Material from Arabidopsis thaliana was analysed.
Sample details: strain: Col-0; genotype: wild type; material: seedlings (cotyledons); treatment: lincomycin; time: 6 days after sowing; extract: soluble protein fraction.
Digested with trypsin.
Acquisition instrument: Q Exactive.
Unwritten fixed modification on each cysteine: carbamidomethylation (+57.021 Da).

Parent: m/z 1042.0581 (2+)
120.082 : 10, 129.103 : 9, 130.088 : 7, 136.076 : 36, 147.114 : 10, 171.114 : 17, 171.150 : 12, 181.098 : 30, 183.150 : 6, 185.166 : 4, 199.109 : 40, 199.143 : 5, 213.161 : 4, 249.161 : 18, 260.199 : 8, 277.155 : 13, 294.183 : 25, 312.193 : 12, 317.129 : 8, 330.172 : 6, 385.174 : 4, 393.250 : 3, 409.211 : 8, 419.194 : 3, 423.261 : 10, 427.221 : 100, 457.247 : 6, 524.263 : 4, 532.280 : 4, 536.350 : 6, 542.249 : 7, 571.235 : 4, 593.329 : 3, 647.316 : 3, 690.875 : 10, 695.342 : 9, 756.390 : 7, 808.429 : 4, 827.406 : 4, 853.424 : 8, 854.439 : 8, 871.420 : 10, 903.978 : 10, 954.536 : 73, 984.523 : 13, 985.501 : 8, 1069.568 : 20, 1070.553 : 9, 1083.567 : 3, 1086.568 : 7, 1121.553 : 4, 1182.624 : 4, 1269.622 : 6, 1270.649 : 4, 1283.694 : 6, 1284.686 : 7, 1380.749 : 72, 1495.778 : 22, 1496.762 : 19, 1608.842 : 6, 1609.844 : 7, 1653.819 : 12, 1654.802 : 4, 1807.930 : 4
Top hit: LYPTIDPTLDPSYALYLK [0.99]
Modifications: none
Calculated monoisotopic mass: 2082.0925 Da
Share of listed intensity explained: 73%
Backbone bonds with an ion: 13 of 17
Peak assignments: 427.221: int(PTID), 954.536: y8, 1380.749: y12, 199.109: int(PT), 136.076: imm Y, 181.098: int(PT-H2O), 294.183: int(PTI-H2O), 1495.778: y13, 1069.568: y9, 249.161: a2, 171.114: int(PT-CO), 277.155: b2, 312.193: int(PTI), 423.261: y3, 147.114: y1, 690.875: y12 2+, 903.978: y16 2+, 695.342: int(PSYALY), 129.103: y1-H2O, 260.199: y2, 985.501: y17 2+, 1609.844: y14 iso1, 130.088: y1-NH3, 536.350: y4, 1608.842: y14, 1283.694: y11, 457.247: b4-H2O, 1182.624: y10, 532.280: int(PSYAL), 419.194: int(PSYA)